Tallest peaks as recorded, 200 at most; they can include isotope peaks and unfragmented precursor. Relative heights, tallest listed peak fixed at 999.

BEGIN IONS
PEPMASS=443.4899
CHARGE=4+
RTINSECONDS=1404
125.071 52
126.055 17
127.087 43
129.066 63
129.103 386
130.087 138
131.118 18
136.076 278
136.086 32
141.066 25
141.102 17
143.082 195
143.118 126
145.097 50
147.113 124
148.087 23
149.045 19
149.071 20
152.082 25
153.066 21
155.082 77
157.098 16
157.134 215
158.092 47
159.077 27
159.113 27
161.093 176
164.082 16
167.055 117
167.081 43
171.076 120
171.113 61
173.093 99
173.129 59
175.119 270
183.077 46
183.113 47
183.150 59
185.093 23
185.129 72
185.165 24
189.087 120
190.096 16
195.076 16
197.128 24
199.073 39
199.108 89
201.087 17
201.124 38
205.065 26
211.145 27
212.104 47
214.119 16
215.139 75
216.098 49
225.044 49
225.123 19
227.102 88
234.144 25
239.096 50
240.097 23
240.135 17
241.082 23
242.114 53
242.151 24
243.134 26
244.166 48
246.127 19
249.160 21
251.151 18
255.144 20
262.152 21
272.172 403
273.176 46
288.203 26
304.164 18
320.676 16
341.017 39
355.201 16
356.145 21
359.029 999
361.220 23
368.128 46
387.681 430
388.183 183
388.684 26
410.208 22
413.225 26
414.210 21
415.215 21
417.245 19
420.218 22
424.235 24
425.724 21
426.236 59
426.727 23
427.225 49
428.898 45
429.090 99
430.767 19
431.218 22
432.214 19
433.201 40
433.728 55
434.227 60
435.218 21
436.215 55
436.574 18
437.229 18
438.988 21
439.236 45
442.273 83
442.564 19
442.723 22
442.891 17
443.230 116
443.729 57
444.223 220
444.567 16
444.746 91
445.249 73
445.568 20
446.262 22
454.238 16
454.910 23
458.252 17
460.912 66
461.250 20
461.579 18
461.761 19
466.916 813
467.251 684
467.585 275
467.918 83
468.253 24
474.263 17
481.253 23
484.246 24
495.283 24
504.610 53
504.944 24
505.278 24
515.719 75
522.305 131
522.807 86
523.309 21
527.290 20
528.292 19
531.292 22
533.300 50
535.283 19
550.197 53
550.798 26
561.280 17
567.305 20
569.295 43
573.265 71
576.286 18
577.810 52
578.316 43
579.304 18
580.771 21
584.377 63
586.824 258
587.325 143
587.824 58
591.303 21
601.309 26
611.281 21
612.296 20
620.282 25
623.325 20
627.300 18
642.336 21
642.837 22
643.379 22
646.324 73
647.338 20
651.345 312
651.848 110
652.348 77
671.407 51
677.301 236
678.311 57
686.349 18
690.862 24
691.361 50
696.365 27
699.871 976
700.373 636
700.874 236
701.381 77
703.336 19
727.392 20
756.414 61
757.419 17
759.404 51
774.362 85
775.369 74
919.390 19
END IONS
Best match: STALPEEKRPETAVSR
Match confidence: 99%
Also possible: none
Modified residues: none; Precursor error: +1.9 ppm; Share of listed intensity explained: 41%; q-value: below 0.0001; From protein: Capping protein-inhibiting regulator of actin dynamics (CRACD, Q6ZU35); Position in protein: 1147-1162; Neutral mass: 1769.930 Da; Stretches of unproven order: S1-T2, P10-E11, T12-A13
Peaks accounted for: 175.119 (y1 +R) | 262.152 (y2 +S) | 361.220 (y3 +V) | 533.300 (y5 +TA) | 759.404 (y7 +PE) | 458.252 (y8 2+ +R) | 522.305 (y9 2+ +K) | 586.824 (y10 2+ +E) | 651.345 (y11 2+ +E) | 699.871 (y12 2+ +P) | 466.916 (y12 3+) | 756.414 (y13 2+ +L) | 504.610 (y13 3+) | 189.087 (b2 +ST) | 158.092 (y1-NH3) | 642.336 (y11-H2O 2+) | 642.837 (y11-NH3 2+) | 690.862 (y12-H2O 2+) | 691.361 (y12-NH3 2+) | 171.076 (b2-H2O) | 242.114 (b3-H2O) | 355.201 (b4-H2O) | 161.093 (a2) | 438.988 (parent-H2O 4+) | 439.236 (parent-NH3 4+) | 356.145 (int(PEE)) | 467.251 (y12 3+ isotope) | 467.585 (y12 3+ 2nd isotope) | 467.918 (y12 3+ 3rd isotope) | 504.944 (y13 3+ isotope) | 505.278 (y13 3+ 2nd isotope) | 522.807 (y9 2+ isotope) | 523.309 (y9 2+ 2nd isotope) | 587.325 (y10 2+ isotope) | 587.824 (y10 2+ 2nd isotope) | 651.848 (y11 2+ isotope) | 652.348 (y11 2+ 2nd isotope) | 700.373 (y12 2+ isotope) | 700.874 (y12 2+ 2nd isotope) | 701.381 (y12 2+ 3rd isotope)

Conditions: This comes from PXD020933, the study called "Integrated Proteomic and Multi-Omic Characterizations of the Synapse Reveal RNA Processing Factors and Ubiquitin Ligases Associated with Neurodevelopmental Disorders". Organisms in this study: Homo sapiens and Mus musculus. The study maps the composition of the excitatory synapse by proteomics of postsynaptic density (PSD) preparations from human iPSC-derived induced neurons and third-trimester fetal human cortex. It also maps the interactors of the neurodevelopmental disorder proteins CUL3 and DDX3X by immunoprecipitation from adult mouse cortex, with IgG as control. Recorded for this sample: strain: hiPSC-derived induced neurons; material: induced neurons; time: 3 weeks; extract: postsynaptic density fraction. Proteins were digested with trypsin. Fragmentation was carried out by HCD, with Q Exactive as the instrument.